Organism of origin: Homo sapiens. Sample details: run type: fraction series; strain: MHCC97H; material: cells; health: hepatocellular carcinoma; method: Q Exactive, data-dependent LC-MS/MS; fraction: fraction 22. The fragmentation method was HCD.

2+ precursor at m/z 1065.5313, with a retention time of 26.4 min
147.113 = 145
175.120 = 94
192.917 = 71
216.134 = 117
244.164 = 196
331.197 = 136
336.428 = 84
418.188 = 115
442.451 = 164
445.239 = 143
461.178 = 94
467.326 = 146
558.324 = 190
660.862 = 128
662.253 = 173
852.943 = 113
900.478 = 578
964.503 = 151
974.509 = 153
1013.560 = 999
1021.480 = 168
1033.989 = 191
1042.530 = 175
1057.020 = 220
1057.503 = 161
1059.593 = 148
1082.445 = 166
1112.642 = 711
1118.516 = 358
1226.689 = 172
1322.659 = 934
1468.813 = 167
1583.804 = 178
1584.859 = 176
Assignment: SDSKEDENLVINEVINSPK - 99%
Calculated monoisotopic mass: 2129.0488 Da; Precursor mass error: -0.4 ppm; Species: Homo sapiens; Precursor neutral mass: 2129.048 Da
Peak identities: y1 = 147.113; int. SK = 216.134; y2 = 244.164; y3 = 331.197; b4 = 418.188; y4 = 445.239; y5 = 558.324; y8 = 900.478; y17(2+) = 964.503; y9 = 1013.560; precursor-NH3(2+) = 1057.020; y10 = 1112.642; y13 = 1468.813